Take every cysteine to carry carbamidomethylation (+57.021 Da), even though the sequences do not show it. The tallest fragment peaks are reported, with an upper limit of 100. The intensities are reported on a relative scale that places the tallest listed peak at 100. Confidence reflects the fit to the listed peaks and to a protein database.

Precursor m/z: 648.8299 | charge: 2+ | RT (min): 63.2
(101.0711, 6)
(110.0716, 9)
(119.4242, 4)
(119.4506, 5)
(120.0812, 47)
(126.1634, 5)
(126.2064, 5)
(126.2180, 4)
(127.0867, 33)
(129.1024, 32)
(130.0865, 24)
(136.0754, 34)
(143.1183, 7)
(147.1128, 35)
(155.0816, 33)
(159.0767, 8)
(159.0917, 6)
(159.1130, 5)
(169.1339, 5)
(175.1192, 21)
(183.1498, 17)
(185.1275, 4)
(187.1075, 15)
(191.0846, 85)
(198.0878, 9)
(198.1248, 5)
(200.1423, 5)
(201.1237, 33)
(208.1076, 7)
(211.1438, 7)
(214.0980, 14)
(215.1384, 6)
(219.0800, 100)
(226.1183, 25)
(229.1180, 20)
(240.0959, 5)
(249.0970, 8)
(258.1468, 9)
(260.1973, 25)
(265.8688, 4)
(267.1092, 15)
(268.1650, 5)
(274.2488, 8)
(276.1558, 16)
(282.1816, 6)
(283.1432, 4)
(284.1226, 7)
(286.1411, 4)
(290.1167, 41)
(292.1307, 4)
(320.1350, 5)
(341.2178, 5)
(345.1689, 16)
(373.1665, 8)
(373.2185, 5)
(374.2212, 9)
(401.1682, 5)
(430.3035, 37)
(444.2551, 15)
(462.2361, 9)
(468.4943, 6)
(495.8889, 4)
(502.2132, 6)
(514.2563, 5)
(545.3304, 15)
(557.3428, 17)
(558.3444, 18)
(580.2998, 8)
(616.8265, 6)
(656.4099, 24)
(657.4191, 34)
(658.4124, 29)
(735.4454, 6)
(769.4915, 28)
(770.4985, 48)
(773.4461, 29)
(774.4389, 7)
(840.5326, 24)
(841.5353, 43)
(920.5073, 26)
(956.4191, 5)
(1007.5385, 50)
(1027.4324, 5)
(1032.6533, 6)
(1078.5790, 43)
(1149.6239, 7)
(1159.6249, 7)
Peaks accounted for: 147.1128 y_1, 260.1973 y_2, 430.3035 y_4, 545.3304 y_5, 658.4124 y_6, 773.4461 y_7, 920.5073 y_8, 1007.5385 y_9, 1078.5790 y_10, 1149.6239 y_11, 219.0800 b_2, 290.1167 b_3, 129.1024 y_1-H2O, 130.0865 y_1-NH3, 155.0816 b_2-CH4SO, 226.1183 b_3-CH4SO, 191.0846 a_2, 616.8265 prec-CH4SO^2+, 159.0767 internal AS, 201.1237 internal DL-CO, 229.1180 internal DL, 286.1411 internal LDG, 401.1682 internal DLDG, 120.0812 immonium F
Likeliest peptide: M[Oxidation]AASFDLDGIIK
Estimated confidence: 0.99
Elemental formula: C57H93N13O19S
Theoretical neutral mass: 1295.6431 Da
Mass error: +1.6 ppm
Explained intensity: 52%
Bonds covered: 10 of 11
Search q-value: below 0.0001
Residues the ladder does not order: G9-I10
Looks chimeric with: GEGPIALVLAPTR [z=2] - 175.1192 y_1, 373.2185 y_3, 444.2551 y_4, 557.3428 y_5, 656.4099 y_6, 769.4915 y_7, 840.5326 y_8

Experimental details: Organism of origin: Drosophila melanogaster. Sample details: material: flight muscle. Protease used: trypsin. Mass spectrometer: Q Exactive HF. Fragmentation method: HCD.